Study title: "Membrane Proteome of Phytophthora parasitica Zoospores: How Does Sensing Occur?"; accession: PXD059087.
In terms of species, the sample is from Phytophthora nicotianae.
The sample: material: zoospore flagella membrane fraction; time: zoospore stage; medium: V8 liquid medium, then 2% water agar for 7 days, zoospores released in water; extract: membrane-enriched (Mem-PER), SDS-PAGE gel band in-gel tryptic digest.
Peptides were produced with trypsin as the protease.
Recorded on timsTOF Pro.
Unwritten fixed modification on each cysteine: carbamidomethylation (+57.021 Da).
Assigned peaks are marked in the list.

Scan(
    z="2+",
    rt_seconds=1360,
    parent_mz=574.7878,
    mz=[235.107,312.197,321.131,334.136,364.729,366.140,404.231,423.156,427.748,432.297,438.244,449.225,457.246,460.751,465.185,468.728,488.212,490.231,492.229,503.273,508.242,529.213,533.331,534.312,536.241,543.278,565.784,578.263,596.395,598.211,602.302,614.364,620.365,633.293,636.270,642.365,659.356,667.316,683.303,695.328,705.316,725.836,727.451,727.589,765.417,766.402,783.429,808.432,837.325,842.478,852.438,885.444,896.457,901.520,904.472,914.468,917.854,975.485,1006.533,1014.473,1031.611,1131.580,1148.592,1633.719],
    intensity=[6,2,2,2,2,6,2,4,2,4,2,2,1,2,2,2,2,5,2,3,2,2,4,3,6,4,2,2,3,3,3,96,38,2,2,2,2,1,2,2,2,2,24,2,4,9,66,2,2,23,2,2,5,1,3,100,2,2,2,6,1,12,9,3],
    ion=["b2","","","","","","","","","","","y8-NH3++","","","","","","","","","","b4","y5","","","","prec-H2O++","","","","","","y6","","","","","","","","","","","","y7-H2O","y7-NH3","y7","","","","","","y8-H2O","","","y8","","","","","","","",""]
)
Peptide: SFMYSTIATK 0.90
Calculated mass: 1147.5583 Da | Mass error: +2.3 ppm | Intensity explained: 46% | Cleavages seen: 4 of 9